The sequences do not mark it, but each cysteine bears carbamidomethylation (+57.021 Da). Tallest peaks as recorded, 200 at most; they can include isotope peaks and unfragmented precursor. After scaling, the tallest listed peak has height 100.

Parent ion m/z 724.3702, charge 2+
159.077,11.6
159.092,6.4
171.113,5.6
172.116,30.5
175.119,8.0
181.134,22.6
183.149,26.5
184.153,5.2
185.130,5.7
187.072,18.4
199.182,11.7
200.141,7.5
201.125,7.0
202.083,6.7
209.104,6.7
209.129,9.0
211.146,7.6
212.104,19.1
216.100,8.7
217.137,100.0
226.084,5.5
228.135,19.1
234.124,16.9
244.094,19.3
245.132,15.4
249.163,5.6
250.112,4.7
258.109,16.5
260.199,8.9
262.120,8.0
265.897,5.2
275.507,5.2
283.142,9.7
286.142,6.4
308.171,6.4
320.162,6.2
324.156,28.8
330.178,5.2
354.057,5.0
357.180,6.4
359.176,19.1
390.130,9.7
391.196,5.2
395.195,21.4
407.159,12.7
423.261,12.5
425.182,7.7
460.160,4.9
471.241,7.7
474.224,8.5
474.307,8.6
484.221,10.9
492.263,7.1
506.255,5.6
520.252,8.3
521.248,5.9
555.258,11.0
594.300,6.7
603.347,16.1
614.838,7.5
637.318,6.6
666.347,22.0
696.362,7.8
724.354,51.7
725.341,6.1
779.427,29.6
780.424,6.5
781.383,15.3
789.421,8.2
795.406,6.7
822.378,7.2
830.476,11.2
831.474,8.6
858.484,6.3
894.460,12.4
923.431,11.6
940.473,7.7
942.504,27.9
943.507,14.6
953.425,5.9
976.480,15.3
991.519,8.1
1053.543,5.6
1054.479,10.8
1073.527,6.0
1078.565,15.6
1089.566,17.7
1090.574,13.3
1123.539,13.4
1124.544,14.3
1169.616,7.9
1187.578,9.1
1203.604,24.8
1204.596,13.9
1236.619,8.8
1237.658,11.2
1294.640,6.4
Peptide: MINFYINEYLK
Estimated probability: 99%
Elemental formula: C69H102N14O18S
Theoretical neutral mass: 1446.7217 Da
Explained intensity: 29%
Cleavages seen: 7 of 10
Residues whose order the peaks leave open: M1-I2, N7-E8, L10-K11
Assigned peaks:
- a2, 217.137
- b2, 245.132
- y2, 260.199
- internal INE, 357.180
- b3, 359.176
- internal YIN, 391.196
- internal NEY, 407.159
- y3, 423.261
- internal NFY, 425.182
- y5, 666.347
- y6, 779.427
- y6 iso1, 780.424
- y7, 942.504
- y7 iso1, 943.507
- y8, 1089.566
- y8 iso1, 1090.574
- y9, 1203.604

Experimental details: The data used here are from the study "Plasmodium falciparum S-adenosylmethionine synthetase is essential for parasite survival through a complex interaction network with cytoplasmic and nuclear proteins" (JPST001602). Sample conditions: organism: Plasmodium falciparum; strain: NF54; extract: streptavidin pull-down of biotinylated proteins; method: nanoLC-MS/MS Orbitrap Exploris 480 DDA positive mode. Protein cleavage by trypsin. Fragmentation type: HCD.